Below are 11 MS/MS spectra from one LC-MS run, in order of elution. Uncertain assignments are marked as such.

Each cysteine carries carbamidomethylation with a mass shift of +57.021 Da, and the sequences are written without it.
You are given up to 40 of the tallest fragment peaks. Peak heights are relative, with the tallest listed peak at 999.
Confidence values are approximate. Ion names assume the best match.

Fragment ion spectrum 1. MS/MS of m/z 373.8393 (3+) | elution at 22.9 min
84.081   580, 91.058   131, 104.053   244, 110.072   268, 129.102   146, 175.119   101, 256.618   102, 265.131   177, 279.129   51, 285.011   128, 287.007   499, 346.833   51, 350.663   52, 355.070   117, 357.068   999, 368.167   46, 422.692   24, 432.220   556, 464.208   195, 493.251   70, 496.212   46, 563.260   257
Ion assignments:
immonium K-NH3 84.081
immonium M 104.053
immonium H 110.072
y1 175.119
b5²⁺ 279.129
y6²⁺ 350.663
prec-NH3³⁺ 368.167
y8²⁺ 422.692
y4 432.220
y9-CH4SO²⁺ 464.208
b5-CH4SO 493.251
y9²⁺ 496.212
y5 563.260
Sequence: KM[+15.9949]SGHMGAER
Match confidence: 0.99
Could also be: none

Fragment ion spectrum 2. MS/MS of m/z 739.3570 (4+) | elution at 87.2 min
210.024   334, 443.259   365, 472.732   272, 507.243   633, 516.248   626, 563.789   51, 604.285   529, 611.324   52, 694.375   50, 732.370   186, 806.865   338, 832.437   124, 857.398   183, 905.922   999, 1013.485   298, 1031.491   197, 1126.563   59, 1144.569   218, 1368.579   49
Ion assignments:
y5 443.259
b9²⁺ 472.732
b10-H2O²⁺ 507.243
b10²⁺ 516.248
b11-H2O²⁺ 563.789
y18³⁺ 604.285
y8 732.370
y16²⁺ 806.865
y17²⁺ 857.398
y18²⁺ 905.922
b10-H2O 1013.485
b10 1031.491
b11-H2O 1126.563
b11 1144.569
Sequence: ALSHPHSVDSLPTSANQEDHVSMAPAAGK
Match confidence: 0.90
Could also be: none

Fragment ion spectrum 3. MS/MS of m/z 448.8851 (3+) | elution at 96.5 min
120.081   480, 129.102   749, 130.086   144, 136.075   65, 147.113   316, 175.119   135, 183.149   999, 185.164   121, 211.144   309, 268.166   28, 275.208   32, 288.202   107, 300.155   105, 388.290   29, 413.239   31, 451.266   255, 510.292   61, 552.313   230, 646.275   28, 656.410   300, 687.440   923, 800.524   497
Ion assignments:
immonium F 120.081
immonium Y 136.075
y1 175.119
y2 288.202
y3 451.266
y4 552.313
Sequence: SDKDAEFTYIR
Match confidence: 0.99
Could also be: none

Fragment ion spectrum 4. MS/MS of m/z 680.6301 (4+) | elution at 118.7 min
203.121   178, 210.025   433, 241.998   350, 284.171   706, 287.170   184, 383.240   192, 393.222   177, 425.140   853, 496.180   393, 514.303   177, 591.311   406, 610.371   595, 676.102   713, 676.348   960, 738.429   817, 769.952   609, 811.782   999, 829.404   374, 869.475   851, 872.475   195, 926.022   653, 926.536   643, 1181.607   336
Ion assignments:
y2 284.171
b3 287.170
y3 383.240
y10²⁺ 591.311
y5 610.371
y6 738.429
b14²⁺ 769.952
y21³⁺ 811.782
y7 869.475
b17²⁺ 926.022
y10 1181.607
Sequence: TGKPVNIKKPQFLSPSQMQNIVHK
Match confidence: 0.90
Could also be: none

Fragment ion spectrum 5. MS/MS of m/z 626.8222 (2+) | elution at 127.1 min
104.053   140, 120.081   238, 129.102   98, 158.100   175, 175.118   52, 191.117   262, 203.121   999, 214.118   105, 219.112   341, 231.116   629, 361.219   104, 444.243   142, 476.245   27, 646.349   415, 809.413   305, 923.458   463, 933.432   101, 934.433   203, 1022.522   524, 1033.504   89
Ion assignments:
immonium M 104.053
y1 175.118
a2 203.121
int VN 214.118
b2 231.116
y3 361.219
y4 476.245
y6 646.349
y7 809.413
y8 923.458
y9 1022.522
Sequence: MVVNYGLDSVR
Match confidence: 0.99
Could also be: none

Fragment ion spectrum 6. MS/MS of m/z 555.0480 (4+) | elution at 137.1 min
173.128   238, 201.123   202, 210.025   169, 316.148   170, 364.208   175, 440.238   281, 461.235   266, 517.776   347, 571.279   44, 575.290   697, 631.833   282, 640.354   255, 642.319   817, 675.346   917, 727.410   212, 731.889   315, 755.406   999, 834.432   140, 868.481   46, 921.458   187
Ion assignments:
a2 201.123
int SLD 316.148
y3 440.238
y8²⁺ 461.235
y9²⁺ 517.776
b5 571.279
y10²⁺ 575.290
y11²⁺ 631.833
y5 640.354
b6 642.319
y12²⁺ 675.346
a7 727.410
y13²⁺ 731.889
b7 755.406
y7 834.432
b8 868.481
y8 921.458
Sequence: LDRGEAILSLDLSGHSLHQR
Match confidence: 0.50
Could also be: LDRGEAILSIDLSGHSLHQR (0.50)
These differ only by I and L, which have the same mass.

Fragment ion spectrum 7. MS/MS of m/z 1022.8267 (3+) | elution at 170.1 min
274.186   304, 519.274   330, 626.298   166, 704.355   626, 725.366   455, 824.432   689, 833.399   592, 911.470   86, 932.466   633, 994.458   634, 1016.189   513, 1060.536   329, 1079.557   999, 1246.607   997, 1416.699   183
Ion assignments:
y5 519.274
b6 626.298
y7 704.355
b7 725.366
b8 824.432
y8 833.399
b9 911.470
y9 932.466
y18²⁺ 994.458
y10 1060.536
b11 1079.557
y11 1246.607
y13 1416.699
Sequence: TPACPVVVSPAPQGCEGIWQVEGQGSDLK
Match confidence: 0.90
Could also be: none

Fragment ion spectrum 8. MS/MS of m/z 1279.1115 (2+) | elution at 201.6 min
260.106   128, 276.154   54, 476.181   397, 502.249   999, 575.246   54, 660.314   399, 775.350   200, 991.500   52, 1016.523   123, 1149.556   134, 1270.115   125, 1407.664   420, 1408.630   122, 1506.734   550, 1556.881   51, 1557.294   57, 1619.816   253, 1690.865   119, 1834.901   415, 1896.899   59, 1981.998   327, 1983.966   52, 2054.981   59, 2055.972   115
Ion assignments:
b2 260.106
y2 276.154
b4 476.181
y4 502.249
b5 575.246
y6 660.314
y7 775.350
y18²⁺ 991.500
y9 1016.523
b11 1149.556
prec-NH3²⁺ 1270.115
y12 1407.664
y13 1506.734
y14 1619.816
y15 1690.865
y17 1834.901
b17 1896.899
y18 1981.998
b18 1983.966
b19 2054.981
b19 iso1 2055.972
Sequence: VCSEVFGSAIVEFDKIDSAPEEK with an M+1 precursor
Match confidence: 0.90
Could also be: none

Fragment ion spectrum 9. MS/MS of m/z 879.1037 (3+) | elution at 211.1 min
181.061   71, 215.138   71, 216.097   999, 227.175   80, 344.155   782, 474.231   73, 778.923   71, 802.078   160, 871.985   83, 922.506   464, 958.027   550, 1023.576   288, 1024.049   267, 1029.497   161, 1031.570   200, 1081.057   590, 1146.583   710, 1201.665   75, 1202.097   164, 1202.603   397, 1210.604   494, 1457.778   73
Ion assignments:
b2 216.097
b3 344.155
y15²⁺ 778.923
y17²⁺ 871.985
y18²⁺ 922.506
y19²⁺ 958.027
y10 1031.570
y21²⁺ 1081.057
y22²⁺ 1146.583
y12 1201.665
y23-NH3²⁺ 1202.097
y23-NH3²⁺ iso1 1202.603
y23²⁺ 1210.604
y14 1457.778
Sequence: SQQMDMATSVVQQAVGKTEVELGAK
Match confidence: 0.90
Could also be: none

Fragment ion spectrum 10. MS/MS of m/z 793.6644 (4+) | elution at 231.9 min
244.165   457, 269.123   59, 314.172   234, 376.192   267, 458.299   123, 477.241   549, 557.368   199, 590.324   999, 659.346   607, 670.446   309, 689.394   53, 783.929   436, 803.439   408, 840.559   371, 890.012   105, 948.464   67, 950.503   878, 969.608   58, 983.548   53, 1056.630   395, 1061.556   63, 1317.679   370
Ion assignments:
y2 244.165
y4 458.299
y5 557.368
y6 670.446
y8 840.559
y9 969.608
y10 1056.630
Sequence: AKFMGPEGVGNDSISQIAQNASEGLLVTLPK
Match confidence: 0.60
Could also be: something unlisted (0.40)

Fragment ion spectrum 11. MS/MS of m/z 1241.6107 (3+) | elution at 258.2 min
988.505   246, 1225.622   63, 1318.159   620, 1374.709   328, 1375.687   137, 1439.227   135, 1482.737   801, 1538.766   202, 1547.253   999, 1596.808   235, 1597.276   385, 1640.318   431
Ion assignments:
y18²⁺ 988.505
y24²⁺ 1318.159
y25²⁺ 1374.709
y26²⁺ 1439.227
y27²⁺ 1482.737
y15-NH3 1538.766
y28²⁺ 1547.253
y29²⁺ 1596.808
y30²⁺ 1640.318
Sequence: VSEQSVESELGEFNLVTYRDAVEGDVHMALTLGK
Match confidence: 0.60
Could also be: something unlisted (0.40)

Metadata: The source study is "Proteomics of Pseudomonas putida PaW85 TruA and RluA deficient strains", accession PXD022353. This sample is of Pseudomonas putida KT2440 origin. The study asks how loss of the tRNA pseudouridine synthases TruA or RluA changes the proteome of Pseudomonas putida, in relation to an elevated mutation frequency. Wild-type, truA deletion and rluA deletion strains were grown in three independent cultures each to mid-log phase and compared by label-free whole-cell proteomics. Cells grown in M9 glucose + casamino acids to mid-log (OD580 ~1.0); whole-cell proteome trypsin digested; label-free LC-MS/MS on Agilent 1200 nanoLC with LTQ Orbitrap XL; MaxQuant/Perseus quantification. Sample details: strain: PaW85 (KT2440 isogenic); material: whole cells; genotype: wild type; medium: M9 glucose + casamino acids; time: mid-log phase. The digesting enzyme was trypsin. The measurements were made on LTQ Orbitrap XL.